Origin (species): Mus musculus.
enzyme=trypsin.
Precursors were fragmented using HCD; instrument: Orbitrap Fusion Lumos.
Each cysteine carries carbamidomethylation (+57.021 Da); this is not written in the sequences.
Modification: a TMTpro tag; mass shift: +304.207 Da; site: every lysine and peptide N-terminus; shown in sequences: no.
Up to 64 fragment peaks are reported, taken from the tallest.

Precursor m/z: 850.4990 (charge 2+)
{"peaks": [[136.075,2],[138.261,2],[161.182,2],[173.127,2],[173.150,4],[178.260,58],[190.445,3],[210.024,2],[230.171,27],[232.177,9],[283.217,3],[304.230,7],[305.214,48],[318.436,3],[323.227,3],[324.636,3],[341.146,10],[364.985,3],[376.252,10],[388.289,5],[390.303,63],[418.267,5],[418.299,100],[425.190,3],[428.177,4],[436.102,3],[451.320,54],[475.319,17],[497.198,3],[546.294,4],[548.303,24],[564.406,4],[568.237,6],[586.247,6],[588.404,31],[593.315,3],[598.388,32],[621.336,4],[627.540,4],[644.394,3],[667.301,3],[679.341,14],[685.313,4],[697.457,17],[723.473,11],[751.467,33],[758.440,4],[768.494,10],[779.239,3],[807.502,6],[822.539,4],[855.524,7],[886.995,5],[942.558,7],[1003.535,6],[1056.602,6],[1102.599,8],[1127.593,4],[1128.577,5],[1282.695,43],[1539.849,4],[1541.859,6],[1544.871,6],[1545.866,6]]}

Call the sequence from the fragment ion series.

Taking the precursor at m/z 850.4990 with its charge of 2+, we get a neutral mass of 1698.983 Da.

y series | from C-terminus | start H2O + H+ (19.018):
y1 451.320: +432.302 = K(+304.21)
y2 598.388: +147.068 = F
y3 697.457: +99.069 = V
y4 768.494: +71.037 = A
y5 855.524: +87.030 = S
y6 942.558: +87.034 = S
y7 1056.602: +114.044 = N
y9 1282.695: +226.093 = a gap (could be E + P, in either order)
Between the last y ion and the whole peptide (MH+): 417.30 = L/I with the terminal +304.21

From the N-terminus, the b series, with one proton (1.007) as its origin:
b1 418.299: +417.292 = L/I with the terminal +304.21
b3 644.394: +226.095 = a gap (could be E + P, in either order)
b4 758.440: +114.046 = N
b(n) 1003.535: +245.095 = a gap (could be M + N, in either order)
b(n) 1102.599: +99.064 = V
Gap from the last b ion to MH+ - H2O: 579.38 = a gap (could be F + K(+304.21), in either order)

Putting the steps together: L<gap 226.095>NSSAVFK. This is not a full sequence. L = Leu or Ile.

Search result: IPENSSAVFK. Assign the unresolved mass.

226.095 Da is PE, whose residues add up to 226.095.
Its calculated mass is 1698.980 Da, and the precursor gives 1698.983.

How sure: secure, 99%
Fragment annotation:
* 305.214 = intact tag
* 341.146 = internal-PEN
* 390.303 = a1
* 418.299 = b1
* 428.177 = internal-PENS
* 451.320 = y1
* 586.247 = internal-PENSSA
* 598.388 = y2
* 644.394 = b3
* 697.457 = y3
* 751.467 = y4-NH3
* 758.440 = b4
* 768.494 = y4
* 855.524 = y5
* 942.558 = y6
* 1003.535 = b7
* 1056.602 = y7
* 1102.599 = b8
* 1282.695 = y9